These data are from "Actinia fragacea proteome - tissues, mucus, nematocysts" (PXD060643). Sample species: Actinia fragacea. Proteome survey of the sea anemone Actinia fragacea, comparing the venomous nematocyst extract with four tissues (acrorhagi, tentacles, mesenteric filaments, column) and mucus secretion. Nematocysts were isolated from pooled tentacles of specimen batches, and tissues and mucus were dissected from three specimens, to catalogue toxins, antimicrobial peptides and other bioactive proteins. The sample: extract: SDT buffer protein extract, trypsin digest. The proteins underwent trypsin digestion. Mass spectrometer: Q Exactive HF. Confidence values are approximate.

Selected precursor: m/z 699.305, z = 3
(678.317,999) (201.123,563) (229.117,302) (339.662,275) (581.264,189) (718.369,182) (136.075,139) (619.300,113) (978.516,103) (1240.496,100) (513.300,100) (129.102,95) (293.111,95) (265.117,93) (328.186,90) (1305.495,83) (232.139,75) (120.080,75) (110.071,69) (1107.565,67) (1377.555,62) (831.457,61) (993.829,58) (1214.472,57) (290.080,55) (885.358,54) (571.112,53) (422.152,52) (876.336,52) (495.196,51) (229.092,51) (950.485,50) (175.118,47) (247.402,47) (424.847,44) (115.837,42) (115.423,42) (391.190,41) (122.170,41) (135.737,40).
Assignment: DLVNNYHC[Carbamidomethyl]EC[Carbamidomethyl]IPGYEGR (99%)
Mods: carbamidomethylation on C8 and carbamidomethylation on C10 | Chemical formula: C88H130N26O30S2 | Explained intensity: 69% | Bonds covered: 9 of 16 | Protein match: Fibropellin-1-like (LOC116301283, A0A6P8IHM8) | Location: 265-281
Peak labels:
(678.317,999)[y6] (201.123,563)[a2] (229.117,302)[b2] (339.662,275)[y6^2] (581.264,189)[y5] (718.369,182)[unassigned] (136.075,139)[imm. Y] (619.300,113)[unassigned] (978.516,103)[unassigned] (1240.496,100)[y10] (513.300,100)[unassigned] (129.102,95)[unassigned] (293.111,95)[internal YE] (265.117,93)[internal YE-28] (328.186,90)[b3] (1305.495,83)[b10] (232.139,75)[y2] (120.080,75)[unassigned] (110.071,69)[imm. H] (1107.565,67)[unassigned] (1377.555,62)[y11] (831.457,61)[unassigned] (993.829,58)[unassigned] (1214.472,57)[unassigned] (290.080,55)[internal C[Carbamidomethyl]E] (885.358,54)[unassigned] (571.112,53)[unassigned] (422.152,52)[unassigned] (876.336,52)[y14-17^2] (495.196,51)[unassigned] (229.092,51)[internal NN] (950.485,50)[unassigned] (175.118,47)[y1] (247.402,47)[unassigned] (424.847,44)[unassigned] (115.837,42)[unassigned] (115.423,42)[unassigned] (391.190,41)[unassigned] (122.170,41)[unassigned] (135.737,40)[unassigned].